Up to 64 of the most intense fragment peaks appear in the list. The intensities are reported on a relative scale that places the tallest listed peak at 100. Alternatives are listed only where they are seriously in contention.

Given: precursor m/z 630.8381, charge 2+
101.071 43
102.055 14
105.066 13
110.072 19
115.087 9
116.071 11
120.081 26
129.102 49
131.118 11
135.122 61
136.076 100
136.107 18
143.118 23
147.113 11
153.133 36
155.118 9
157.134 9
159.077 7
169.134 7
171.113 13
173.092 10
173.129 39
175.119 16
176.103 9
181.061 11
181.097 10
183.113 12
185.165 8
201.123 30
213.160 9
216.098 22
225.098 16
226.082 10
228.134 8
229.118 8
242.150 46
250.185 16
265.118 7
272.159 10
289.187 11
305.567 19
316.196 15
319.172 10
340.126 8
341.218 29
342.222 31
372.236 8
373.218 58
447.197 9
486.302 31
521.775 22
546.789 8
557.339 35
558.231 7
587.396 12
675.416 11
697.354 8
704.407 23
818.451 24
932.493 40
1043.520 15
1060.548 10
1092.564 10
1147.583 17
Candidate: LSQNNFALGYK(+6.02)
Est. probability: 99%
Formula: C51[13C]6H87N15O17 | Precursor mass error: +0.9 ppm | Matched intensity: 59% | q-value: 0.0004 | Protein: Non-selective voltage-gated ion channel VDAC3 (Vdac3, Q60931) | Residues: 164-174 | Organism: Mus musculus | Residues the ladder does not order: none
Peaks accounted for: Imm-Y 136.076, y1-H2O 135.122, y3 373.218, ALG internal 242.150, Imm-Q 101.071, y8 932.493, a2 173.129, y1 153.133, y5 557.339, y4 486.302, b2 201.123, Imm-F 120.081, y7 818.451, y6 704.407, LG-CO internal 143.118, SQ internal 216.098, y1-NH3 136.107, y10 1147.583, y2 316.196, y9-NH3 1043.520, LG internal 171.113, b2-H2O 183.113, y9 1060.548, NNFA internal 447.197

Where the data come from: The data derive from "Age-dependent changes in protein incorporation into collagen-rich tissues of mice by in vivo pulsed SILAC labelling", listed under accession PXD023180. Sample: Mus musculus. Sample conditions: treatment: pulsed SILAC heavy lysine diet. The digesting enzyme was trypsin. How were the ions fragmented? By HCD.